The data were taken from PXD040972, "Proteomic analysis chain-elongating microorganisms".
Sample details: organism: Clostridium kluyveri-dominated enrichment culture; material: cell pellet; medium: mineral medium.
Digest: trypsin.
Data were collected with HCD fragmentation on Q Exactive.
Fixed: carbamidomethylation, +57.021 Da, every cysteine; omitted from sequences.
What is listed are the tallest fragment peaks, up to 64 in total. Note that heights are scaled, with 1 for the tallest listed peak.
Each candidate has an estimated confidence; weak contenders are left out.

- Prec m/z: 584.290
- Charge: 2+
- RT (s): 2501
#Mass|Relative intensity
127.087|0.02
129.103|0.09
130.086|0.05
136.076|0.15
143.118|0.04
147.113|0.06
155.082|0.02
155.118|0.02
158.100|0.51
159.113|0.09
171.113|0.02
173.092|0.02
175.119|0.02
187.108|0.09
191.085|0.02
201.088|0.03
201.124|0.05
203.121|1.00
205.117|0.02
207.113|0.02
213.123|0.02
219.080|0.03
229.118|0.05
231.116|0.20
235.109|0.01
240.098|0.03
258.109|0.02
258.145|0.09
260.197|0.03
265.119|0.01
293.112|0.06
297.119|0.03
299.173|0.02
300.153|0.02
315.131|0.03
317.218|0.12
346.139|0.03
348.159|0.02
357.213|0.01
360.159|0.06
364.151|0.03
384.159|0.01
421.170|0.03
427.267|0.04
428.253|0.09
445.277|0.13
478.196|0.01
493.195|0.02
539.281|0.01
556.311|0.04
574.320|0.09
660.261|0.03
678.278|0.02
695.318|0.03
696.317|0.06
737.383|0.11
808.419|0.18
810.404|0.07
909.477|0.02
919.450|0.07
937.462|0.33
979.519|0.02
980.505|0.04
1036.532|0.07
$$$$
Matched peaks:
- y1+ +K, 147.113
- y2+ +L, 260.197
- y3+ +G, 317.218
- y4+ +Q, 445.277
- y5+ +E, 574.320
- y6+ +Y, 737.383
- y7+ +A, 808.419
- y8+ +E, 937.462
- y9+ +V, 1036.532
- b2+ +MV, 231.116
- b3+ +E, 360.159
- y1-H2O+, 129.103
- y1-NH3+, 130.086
- y4-H2O+, 427.267
- y4-NH3+, 428.253
- y5-H2O+, 556.311
- y8-H2O+, 919.450
- a2+, 203.121
- int(GL-CO), 143.118
- int(GL), 171.113
- int(EA-CO), 173.092
- int(EA), 201.088
- int(VE-CO), 201.124
- int(AY-CO), 207.113
- int(VE), 229.118
- int(AY), 235.109
- int(EQ-H2O), 240.098
- int(EQ), 258.109
- int(YE-CO), 265.119
- int(YE), 293.112
- int(EQG-H2O), 297.119
- int(QGL), 299.173
- int(VEA), 300.153
- int(EQG), 315.131
- int(EAY-H2O), 346.139
- int(EAY), 364.151
- int(YEQ), 421.170
- int(YEQG), 478.196
- int(EAYE), 493.195
- Imm-Y, 136.076
ID: MVEAYEQGLK, probability 99%
Modifications: none
Bonds covered: 9 of 9